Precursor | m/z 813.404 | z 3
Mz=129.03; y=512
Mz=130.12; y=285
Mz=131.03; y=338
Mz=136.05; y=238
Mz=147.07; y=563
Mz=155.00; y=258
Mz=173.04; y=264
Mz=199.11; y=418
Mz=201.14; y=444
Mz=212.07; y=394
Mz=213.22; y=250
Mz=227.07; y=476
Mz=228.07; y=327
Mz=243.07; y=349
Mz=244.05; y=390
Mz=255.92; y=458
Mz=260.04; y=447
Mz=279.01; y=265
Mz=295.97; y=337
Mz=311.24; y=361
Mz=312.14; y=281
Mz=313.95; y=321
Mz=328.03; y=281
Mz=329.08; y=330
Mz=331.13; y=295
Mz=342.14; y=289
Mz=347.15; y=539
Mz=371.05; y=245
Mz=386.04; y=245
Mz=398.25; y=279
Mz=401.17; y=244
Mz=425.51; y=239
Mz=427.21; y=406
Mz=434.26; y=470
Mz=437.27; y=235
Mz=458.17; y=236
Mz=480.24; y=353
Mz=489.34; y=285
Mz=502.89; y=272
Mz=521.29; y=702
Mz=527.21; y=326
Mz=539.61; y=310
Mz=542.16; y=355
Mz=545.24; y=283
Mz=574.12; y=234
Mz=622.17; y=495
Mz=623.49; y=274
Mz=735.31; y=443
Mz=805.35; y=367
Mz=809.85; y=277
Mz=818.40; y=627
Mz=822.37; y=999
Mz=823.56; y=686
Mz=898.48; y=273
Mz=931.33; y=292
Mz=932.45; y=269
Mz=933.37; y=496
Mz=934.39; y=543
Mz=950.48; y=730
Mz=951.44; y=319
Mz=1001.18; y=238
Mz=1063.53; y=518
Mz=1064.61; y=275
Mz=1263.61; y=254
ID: VC(+57.02)SENLDLEDSLLQSLTSSSLK (99%)
Modifications: carbamidomethylation on C2
Theoretical neutral mass: 2437.1894 Da
Share of listed intensity explained: 38%
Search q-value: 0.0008
Measured neutral mass: 2437.190 Da
Residues whose order the peaks leave open: V1-D7, E9-D10, S11-L12, S19-L21
Matched peaks: y1-H2O+ at 129.03 | y1+ at 147.07 | y2+ or b2+ at 260.04 | y3+ or b3+ at 347.15 | y4+ at 434.26 | b4-H2O+ at 458.17 | y5+ at 521.29 | y6+ at 622.17 | y7+ at 735.31 | b7+ at 818.40 | y8+ at 822.37 | y8+ iso1 at 823.56 | b8+ at 931.33 | y9+ at 950.48 | y9+ iso1 at 951.44 | y10+ at 1063.53 | y10+ iso1 at 1064.61 | y12+ at 1263.61

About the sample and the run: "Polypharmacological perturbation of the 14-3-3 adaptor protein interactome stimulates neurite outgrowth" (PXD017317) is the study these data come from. Taxon: Rattus norvegicus. Recorded for this sample: material: cortical neuron lysate; time: 7 days in vitro; extract: GST-14-3-3 epsilon pull-down. enzyme=trypsin. Instrument used: Orbitrap Fusion. Fragment masses are of low resolution, good to about 0.5 m/z.